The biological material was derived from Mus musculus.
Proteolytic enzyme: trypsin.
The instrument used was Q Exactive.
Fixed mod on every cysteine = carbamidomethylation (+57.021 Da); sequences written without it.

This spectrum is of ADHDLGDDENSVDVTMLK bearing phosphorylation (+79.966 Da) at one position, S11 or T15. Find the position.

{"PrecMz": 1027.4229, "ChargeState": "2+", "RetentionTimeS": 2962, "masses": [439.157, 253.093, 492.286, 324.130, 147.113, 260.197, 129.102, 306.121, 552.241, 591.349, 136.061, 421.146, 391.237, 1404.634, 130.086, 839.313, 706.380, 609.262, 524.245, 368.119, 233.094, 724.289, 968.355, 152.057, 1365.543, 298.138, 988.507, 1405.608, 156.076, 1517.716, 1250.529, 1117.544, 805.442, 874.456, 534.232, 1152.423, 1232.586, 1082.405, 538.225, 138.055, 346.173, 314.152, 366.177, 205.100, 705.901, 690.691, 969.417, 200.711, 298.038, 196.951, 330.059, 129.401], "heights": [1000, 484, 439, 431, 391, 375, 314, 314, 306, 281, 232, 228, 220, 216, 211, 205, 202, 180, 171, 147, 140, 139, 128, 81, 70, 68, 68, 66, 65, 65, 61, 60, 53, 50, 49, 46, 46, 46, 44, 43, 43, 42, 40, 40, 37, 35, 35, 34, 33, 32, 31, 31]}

S11 fits y(4) at 492.286, y(5) at 591.349 and y(6) at 706.380; the alternative, T15, fails to. The modification resides on S11; written in full, ADHDLGDDENS(ph)VDVTMLK.

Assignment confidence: near certain
Fragment annotation: b(4) 439.16 | internal DH 253.09 | y(4) 492.29 | b(3) 324.13 | y(1) 147.11 | y(2) 260.20 | y(1)-H2O 129.10 | b(3)-H2O 306.12 | b(5) 552.24 | y(5) 591.35 | b(4)-H2O 421.15 | y(3) 391.24 | y(13)-H3PO4 1404.63 | y(1)-NH3 130.09 | b(8) 839.31 | y(6) 706.38 | b(6) 609.26 | a(5) 524.25 | internal DHD 368.12 | internal TM 233.09 | b(7) 724.29 | b(9) 968.36 | y(9)-H3PO4 988.51 | y(14)-H3PO4 1517.72 | y(10)-H3PO4 1117.54 | y(7) 805.44 | b(5)-H2O 534.23 | y(11)-H3PO4 1232.59 | b(10) 1082.41 | internal HDL 366.18 | internal TM-CO 205.10